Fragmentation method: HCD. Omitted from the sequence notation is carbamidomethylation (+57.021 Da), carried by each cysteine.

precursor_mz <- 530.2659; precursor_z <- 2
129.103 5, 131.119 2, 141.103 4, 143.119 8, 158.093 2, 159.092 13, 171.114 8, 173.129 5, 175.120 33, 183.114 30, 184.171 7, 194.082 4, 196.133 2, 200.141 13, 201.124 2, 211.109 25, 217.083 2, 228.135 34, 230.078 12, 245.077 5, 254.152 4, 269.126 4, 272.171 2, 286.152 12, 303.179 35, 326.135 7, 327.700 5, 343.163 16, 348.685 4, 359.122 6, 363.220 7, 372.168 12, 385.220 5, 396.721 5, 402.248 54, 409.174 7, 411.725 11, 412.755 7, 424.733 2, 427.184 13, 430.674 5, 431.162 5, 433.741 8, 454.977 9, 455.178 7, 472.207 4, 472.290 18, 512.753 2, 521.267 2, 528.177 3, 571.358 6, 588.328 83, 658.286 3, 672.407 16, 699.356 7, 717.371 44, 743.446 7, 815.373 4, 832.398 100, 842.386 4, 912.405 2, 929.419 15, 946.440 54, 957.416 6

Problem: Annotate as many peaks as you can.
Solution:
m/z 158.093: y1-NH3
m/z 159.092: imm(W)
m/z 175.120: y1
m/z 200.141: a2
m/z 211.109: b2-NH3
m/z 217.083: internal-DE-CO
m/z 228.135: b2
m/z 230.078: internal-ND
m/z 245.077: internal-DE
m/z 286.152: y2-NH3
m/z 303.179: y2
m/z 326.135: b3-NH3
m/z 343.163: b3
m/z 359.122: internal-NDE
m/z 385.220: y3-NH3
m/z 402.248: y3
m/z 455.178: b4-NH3
m/z 472.207: b4
m/z 521.267: prec-H2O 2+
m/z 588.328: y4
m/z 658.286: b5
m/z 699.356: y5-H2O
m/z 717.371: y5
m/z 815.373: y6-NH3
m/z 832.398: y6
m/z 929.419: y7-NH3
m/z 946.440: y7

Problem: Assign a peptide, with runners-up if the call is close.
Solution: LNDEWVQR, probability 99%

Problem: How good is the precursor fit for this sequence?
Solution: Calculated m/z: 530.2645; error: +2.6 ppm.

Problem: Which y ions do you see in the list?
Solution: y1, y2, y3, y4, y5, y6 and y7.